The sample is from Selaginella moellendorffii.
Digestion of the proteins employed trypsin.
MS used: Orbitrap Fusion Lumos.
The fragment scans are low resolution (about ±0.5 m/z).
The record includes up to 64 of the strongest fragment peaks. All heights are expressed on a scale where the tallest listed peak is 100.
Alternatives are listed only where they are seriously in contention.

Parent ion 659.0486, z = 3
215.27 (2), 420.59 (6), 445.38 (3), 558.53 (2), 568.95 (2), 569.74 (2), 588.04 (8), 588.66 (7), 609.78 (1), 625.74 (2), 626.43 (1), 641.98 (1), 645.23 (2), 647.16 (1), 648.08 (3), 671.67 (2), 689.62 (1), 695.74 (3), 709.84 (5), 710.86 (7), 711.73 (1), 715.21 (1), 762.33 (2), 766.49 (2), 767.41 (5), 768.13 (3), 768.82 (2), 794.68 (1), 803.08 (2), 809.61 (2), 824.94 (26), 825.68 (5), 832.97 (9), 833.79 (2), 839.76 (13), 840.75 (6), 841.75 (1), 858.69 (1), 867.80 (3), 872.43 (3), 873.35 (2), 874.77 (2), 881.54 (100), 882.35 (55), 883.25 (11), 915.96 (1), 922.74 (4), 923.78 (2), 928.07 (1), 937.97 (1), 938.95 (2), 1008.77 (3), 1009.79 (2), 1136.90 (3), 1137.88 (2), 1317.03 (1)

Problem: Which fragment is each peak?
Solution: y(4) (445.38), y(8) (839.76), y(8) 2+ (420.59), y(14) 2+ (767.41), y(15) 2+ (824.94), y(16) 3+ (588.04), y(17) 3+ (625.74), b(9) (1008.77), b(10) (1136.90), b(10) 2+ (568.95), y(8) isotope (840.75), b(9) isotope (1009.79), b(10) isotope (1137.88)

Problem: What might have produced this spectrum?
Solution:
  TLLDDISHLKPALLPSNK: high